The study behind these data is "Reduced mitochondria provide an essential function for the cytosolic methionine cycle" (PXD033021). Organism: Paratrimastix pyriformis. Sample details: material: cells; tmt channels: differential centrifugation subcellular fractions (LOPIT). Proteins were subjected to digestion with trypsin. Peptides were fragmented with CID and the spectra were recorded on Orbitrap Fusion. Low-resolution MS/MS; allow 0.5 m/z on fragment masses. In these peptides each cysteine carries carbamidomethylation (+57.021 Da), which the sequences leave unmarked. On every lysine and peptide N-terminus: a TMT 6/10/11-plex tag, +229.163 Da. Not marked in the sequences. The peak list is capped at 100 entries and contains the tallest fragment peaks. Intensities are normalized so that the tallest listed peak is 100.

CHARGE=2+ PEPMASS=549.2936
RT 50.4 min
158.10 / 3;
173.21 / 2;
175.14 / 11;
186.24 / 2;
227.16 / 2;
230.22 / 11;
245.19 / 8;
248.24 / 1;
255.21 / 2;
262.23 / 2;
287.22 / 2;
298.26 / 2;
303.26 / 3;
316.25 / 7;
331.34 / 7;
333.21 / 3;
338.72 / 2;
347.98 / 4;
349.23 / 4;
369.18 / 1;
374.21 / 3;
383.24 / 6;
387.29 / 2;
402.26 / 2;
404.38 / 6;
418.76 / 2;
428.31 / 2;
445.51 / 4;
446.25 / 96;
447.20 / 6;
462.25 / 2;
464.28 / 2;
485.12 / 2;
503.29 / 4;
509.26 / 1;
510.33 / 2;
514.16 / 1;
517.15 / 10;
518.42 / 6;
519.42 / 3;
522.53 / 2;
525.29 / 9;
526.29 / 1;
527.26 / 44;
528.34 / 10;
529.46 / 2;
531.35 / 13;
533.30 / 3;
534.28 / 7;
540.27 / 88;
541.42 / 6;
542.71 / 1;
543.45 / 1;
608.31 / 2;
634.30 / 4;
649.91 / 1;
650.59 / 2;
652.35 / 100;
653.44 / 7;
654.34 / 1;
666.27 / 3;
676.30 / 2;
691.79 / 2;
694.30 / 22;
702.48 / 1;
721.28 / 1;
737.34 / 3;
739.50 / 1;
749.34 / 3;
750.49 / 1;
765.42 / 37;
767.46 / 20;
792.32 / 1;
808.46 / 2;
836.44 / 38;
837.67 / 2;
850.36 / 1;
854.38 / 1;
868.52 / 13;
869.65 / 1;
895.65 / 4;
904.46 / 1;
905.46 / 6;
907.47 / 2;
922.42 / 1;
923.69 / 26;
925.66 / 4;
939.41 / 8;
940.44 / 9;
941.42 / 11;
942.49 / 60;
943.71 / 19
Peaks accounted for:
| m/z | ion |
|---|---|
| 175.14 | y1 |
| 262.23 | y2 |
| 333.21 | y3 |
| 404.38 | y4 |
| 652.35 | y6 |
| 767.46 | y7 |
| 331.34 | b1 |
| 446.25 | b2 |
| 694.30 | b4 |
| 765.42 | b5 |
| 836.44 | b6 |
| 158.10 | y1-NH3 |
| 245.19 | y2-NH3 |
| 316.25 | y3-NH3 |
| 387.29 | y4-NH3 |
| 533.30 | y5-H2O |
| 534.28 | y5-NH3 |
| 634.30 | y6-H2O |
| 749.34 | y7-H2O |
| 428.31 | b2-H2O |
| 905.46 | b7-H2O |
| 303.26 | a1 |
| 540.27 | precursor-H2O++ |
| 447.20 | b2 iso1 |
| 653.44 | y6 iso1 |
| 750.49 | y7-H2O iso1 |
Best match: TDTFAASR [very strong, 99%]
Share of listed intensity explained: 58%; Backbone bonds with an ion: 6 of 7; Precursor neutral mass: 1096.573 Da; Order not fixed by the main ion series: T3-F4